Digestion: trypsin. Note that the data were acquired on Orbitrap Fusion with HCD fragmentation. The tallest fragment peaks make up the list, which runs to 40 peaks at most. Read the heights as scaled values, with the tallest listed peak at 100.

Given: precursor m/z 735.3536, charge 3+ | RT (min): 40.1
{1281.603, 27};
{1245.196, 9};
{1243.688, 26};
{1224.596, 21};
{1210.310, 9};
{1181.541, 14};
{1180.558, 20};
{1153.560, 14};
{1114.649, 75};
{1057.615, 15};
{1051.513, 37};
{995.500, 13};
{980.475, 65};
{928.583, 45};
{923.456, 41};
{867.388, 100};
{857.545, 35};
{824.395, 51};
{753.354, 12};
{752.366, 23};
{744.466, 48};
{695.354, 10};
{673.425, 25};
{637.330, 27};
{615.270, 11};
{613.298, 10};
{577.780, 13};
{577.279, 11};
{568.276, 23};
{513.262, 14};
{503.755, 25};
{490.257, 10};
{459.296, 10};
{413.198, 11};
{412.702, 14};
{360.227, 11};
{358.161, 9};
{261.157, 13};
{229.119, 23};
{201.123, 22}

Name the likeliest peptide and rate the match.
SHQLTQEVTEALDN[Deamidated]FDLSR (0.99)

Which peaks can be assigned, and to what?
201.123: int. VT | 229.119: int. EV | 412.702: b7^2 | 503.755: b9-H2O^2 | 568.276: b10-H2O^2 | 577.279: b10^2 | 577.780: b10^2 13C | 637.330: y5 | 695.354: b6 | 752.366: y6 | 824.395: b7 | 867.388: y7 | 923.456: b8 | 980.475: y8 | 1051.513: y9 | 1153.560: b10 | 1180.558: y10 | 1224.596: b11 | 1281.603: y11

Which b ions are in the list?
b6, b7, b8, b10 and b11.

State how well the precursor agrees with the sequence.
Compared with the calculated m/z (735.3537), the error amounts to -0.2 ppm.

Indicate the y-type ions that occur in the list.
y5, y6, y7, y8, y9, y10 and y11.

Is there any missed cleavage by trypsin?
None were missed.